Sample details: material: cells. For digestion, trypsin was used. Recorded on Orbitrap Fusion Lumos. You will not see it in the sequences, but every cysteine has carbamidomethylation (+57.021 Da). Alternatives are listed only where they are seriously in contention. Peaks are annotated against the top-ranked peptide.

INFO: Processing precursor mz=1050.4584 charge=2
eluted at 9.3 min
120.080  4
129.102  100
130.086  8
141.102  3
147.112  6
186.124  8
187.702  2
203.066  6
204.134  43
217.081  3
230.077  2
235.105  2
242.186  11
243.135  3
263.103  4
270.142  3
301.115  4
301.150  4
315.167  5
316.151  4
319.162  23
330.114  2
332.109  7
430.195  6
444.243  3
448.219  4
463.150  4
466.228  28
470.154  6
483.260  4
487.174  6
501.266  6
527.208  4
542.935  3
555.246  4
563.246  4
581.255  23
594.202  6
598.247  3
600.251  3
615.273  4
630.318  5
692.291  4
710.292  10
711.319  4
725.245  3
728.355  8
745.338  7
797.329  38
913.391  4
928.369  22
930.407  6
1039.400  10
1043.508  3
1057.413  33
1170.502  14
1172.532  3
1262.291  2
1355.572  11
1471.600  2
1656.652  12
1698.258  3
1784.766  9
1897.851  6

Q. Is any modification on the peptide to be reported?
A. None to report.

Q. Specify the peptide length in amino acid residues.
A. It contains 19 residues.

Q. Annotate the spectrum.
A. y1 +K (147.112), y2 +G (204.134), y3 +D (319.162), y4 +F (466.228), y5 +D (581.255), y6 +E (710.292), y7 +S (797.329), y8 +M (928.369), y9 +E (1057.413), y10 +I (1170.502), y12 +NA (1355.572), y15 +GED (1656.652), y16 +K (1784.766), y17 +I (1897.851), b2 +SD (203.066), b3 +I (316.151), b4 +K (444.243), b5 +G (501.266), b6 +E (630.318), b7 +D (745.338), b9 +NA (930.407), b10 +I (1043.508), b11 +E (1172.532), y1-H2O (129.102), y1-NH3 (130.086), y2-H2O (186.124), y3-H2O (301.150), y4-H2O (448.219), y5-H2O (563.246), y6-H2O (692.291), y9-H2O (1039.400), b5-H2O (483.260), b9-NH3 (913.391), int SE (217.081), int DN (230.077), int DF-CO (235.105), int IK (242.186), int IE (243.135), int DF (263.103), int DNA (301.115), int KGE (315.167), int SED (332.109), int KGED (430.195), int MSED (463.150), imm. F (120.080)

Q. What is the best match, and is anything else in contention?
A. SDIKGEDNAIEMSEDFDGK, 99%

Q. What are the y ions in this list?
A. y1, y2, y3, y4, y5, y6, y7, y8, y9, y10, y12, y15, y16 and y17.

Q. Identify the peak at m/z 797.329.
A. m/z 797.329 is due to y7, that is, the last 7 residues (SEDFDGK), charge 1+.

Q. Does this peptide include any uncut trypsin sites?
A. Missed after K4; count 1.

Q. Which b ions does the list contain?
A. b2, b3, b4, b5, b6, b7, b9, b10 and b11.